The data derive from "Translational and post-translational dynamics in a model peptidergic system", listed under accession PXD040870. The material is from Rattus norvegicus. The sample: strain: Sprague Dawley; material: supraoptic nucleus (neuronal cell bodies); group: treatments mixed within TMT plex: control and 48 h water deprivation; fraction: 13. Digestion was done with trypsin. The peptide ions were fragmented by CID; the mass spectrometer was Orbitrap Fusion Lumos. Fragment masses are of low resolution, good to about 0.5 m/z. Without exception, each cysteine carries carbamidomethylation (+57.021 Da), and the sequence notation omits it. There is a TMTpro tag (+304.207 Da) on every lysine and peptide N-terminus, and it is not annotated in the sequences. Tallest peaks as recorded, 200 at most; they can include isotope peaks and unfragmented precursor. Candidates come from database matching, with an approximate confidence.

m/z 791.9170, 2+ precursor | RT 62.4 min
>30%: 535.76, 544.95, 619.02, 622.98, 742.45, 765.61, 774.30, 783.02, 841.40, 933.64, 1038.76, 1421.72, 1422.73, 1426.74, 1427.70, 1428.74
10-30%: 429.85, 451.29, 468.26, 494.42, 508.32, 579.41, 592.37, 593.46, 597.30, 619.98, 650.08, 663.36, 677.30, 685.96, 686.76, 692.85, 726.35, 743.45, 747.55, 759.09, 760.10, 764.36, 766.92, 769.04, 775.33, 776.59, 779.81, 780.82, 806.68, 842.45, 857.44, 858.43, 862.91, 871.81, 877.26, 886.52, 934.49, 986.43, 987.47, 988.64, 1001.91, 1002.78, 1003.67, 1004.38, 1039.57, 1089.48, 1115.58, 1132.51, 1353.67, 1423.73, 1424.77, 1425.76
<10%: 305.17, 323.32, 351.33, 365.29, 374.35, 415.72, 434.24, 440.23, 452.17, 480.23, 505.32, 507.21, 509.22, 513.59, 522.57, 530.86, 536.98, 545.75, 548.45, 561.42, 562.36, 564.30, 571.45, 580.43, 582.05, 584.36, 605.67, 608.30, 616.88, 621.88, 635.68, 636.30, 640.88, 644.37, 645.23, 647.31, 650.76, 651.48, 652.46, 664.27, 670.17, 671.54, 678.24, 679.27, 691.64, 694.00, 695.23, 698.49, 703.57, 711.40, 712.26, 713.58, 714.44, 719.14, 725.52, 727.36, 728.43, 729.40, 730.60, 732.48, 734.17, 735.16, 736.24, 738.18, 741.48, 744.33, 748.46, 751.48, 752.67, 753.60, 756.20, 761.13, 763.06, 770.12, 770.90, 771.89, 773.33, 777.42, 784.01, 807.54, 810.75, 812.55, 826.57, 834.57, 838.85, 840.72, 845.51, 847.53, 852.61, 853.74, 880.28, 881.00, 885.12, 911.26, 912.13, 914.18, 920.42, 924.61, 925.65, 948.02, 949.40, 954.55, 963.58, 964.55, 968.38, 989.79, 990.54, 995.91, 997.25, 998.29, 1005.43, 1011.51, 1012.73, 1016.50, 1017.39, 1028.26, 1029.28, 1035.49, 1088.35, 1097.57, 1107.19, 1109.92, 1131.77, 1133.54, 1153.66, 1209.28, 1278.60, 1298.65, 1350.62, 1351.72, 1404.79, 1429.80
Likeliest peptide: YEEDYQK
Confidence: almost certain
PTMs: only the fixed ones; Molecular formula: C59[13C]14H109N11[15N]4O23; Calculated mass: 1581.8172 Da; Error: +1.4 ppm; Bonds covered: 6 of 6; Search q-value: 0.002; Observed mass: 1581.819 Da
Explained peaks: 742.45 = y3 | 841.40 = b4 | 783.02 = p-18^2 | 451.29 = y1 | 726.35 = b3 | 579.41 = y2 or b2-18 | 1132.51 = b6 | 1004.38 = b5 | 1115.58 = y6 | 857.44 = y4 | 986.43 = y5 or b5-18 | 597.30 = b2 | 468.26 = b1 | 743.45 = y3 13C | 842.45 = b4 13C | 858.43 = y4 13C | 727.36 = b3 13C | 1133.54 = b6 13C | 1097.57 = y6-18 | 1005.43 = b5 13C | 452.17 = y1 13C